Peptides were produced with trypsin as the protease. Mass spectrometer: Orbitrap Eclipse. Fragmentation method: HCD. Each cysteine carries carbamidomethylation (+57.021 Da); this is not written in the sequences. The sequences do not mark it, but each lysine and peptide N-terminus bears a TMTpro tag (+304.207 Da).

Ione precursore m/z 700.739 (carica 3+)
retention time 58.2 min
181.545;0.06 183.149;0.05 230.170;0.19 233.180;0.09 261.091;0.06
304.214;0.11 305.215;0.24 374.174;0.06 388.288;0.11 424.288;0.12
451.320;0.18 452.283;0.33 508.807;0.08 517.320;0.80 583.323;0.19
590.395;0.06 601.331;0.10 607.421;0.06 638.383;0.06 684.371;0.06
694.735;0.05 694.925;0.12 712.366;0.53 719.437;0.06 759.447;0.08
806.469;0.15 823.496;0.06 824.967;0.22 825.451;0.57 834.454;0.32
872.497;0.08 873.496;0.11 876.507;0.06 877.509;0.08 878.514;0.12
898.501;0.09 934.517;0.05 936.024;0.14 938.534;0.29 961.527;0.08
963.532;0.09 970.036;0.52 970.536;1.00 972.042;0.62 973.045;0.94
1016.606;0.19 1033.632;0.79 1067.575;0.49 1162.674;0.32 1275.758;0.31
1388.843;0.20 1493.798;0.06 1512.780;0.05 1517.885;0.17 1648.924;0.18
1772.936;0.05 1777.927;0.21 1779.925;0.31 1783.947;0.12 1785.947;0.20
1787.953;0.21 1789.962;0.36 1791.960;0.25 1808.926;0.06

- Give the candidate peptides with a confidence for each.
  FMELLEPLSERK (confident, 99%)

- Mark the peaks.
  internal-ME 261.091, y2++ 304.214, whole tag 305.215, internal-MEL 374.174, a1 424.288, y1 451.320, b1 452.283, y6-NH3++ 508.807, y6++ 517.320, b2 583.323, y2-NH3 590.395, y2 607.421, y8++ 638.383, a3 684.371, precursor-H2O+++ 694.735, y9++ 694.925, b3 712.366, y3-NH3 719.437, y10++ 759.447, y4-NH3 806.469, y4 823.496, y11++ 824.967, b4 825.451, b5 938.534, y6-NH3 1016.606, y6 1033.632, b6 1067.575, y7 1162.674, y8 1275.758, y9 1388.843, b10 1493.798, y10 1517.885, y11 1648.924

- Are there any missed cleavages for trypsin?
  It contains 1, located after R11.

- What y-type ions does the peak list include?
  y1, y2, y4, y6, y7, y8, y9, y10 and y11.

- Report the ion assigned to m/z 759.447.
  The signal at m/z 759.447 is annotated y10++: the last 10 residues (ELLEPLSERK), charge 2+.

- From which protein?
  Spectrin beta chain, non-erythrocytic 1 (Sptbn1, Q62261), residues 1467 to 1478.